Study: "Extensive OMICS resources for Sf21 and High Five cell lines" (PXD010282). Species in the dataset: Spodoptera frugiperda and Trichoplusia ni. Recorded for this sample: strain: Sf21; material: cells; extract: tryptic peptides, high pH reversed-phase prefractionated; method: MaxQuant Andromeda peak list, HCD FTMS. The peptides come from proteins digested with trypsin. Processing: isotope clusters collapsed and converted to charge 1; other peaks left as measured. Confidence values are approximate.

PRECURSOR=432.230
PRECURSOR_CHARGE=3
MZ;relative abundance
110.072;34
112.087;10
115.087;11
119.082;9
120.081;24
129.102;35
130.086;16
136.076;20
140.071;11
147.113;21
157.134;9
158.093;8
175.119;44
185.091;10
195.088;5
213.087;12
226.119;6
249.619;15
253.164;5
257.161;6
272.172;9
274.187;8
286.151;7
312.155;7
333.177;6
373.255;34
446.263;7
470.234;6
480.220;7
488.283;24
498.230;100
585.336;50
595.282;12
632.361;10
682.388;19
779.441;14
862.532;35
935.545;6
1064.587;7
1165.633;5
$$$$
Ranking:
#1 ETERPPPDVVR (very strong, 99%)
PTMs: none | Explained intensity: 57% | Backbone bonds with an ion: 10 of 10 | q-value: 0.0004 | Neutral mass: 1293.668 Da | Order not shown by the fragments: none
Fragment matches:
imm R-NH3 112.087
y1-NH3 158.093
y1 175.119
b2-H2O 213.087
b4-H2O(2+) 249.619
y2-NH3 257.161
y2 274.187
internal-ER 286.151
internal-PDV 312.155
y3 373.255
y4 488.283
b4-H2O 498.230
y5 585.336
b5-H2O 595.282
y6 682.388
y7 779.441
y8 935.545
y9 1064.587
y10 1165.633